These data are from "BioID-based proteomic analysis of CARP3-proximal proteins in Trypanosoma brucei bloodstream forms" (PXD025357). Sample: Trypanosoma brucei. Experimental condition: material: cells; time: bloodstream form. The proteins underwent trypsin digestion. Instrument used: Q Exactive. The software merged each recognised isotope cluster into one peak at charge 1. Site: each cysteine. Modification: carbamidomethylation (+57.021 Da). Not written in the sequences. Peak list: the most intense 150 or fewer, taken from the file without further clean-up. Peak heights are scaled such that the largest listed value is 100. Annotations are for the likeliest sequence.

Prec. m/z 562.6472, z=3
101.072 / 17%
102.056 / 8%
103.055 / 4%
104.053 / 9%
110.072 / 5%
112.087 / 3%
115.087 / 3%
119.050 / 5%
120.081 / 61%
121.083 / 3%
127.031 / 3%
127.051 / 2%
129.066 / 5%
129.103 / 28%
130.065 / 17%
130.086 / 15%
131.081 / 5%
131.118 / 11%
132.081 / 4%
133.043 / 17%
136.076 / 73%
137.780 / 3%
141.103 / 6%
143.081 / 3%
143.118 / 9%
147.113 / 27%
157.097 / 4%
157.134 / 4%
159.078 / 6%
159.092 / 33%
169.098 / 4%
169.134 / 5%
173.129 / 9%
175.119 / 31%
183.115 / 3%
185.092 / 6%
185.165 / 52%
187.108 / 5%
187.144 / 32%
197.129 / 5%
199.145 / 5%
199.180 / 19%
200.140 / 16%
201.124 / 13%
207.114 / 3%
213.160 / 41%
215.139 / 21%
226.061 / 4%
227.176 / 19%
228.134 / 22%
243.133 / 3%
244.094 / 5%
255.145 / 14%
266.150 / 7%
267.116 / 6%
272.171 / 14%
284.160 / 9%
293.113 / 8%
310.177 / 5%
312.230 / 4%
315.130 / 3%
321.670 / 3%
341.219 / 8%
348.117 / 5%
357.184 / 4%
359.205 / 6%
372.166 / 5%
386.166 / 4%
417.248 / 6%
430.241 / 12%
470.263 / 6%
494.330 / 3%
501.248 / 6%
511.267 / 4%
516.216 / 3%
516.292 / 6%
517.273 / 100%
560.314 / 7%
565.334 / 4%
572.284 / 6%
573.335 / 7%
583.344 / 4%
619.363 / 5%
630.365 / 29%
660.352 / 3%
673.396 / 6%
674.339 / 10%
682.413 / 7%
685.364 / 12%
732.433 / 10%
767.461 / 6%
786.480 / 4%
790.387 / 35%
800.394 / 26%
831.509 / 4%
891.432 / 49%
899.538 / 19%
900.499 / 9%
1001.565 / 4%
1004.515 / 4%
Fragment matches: 175.119 = y1, 272.171 = y2, 359.205 = y3, 430.241 = y4, 517.273 = y5, 630.365 = y6, 790.387 = y7, 891.432 = y8, 1004.515 = y9, 213.160 = b2, 312.230 = b3, 583.344 = b6, 682.413 = b7, 255.145 = y2-NH3, 207.114 = y4-NH3^2, 565.334 = b6-H2O, 185.165 = a2, 266.150 = internal VSP-H2O, 284.160 = internal VSP, 112.087 = immonium R-NH3, 133.043 = immonium C(cam)
Possible peptides:
1. VLVSPSVITCISASPR - secure
Formula: C73H128N20O23S
Calculated mass: 1684.9182 Da
Explained intensity: 36%
Cleavages seen: 12 of 15
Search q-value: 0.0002
Taxon: Trypanosoma brucei
Measured neutral mass: 1684.920 Da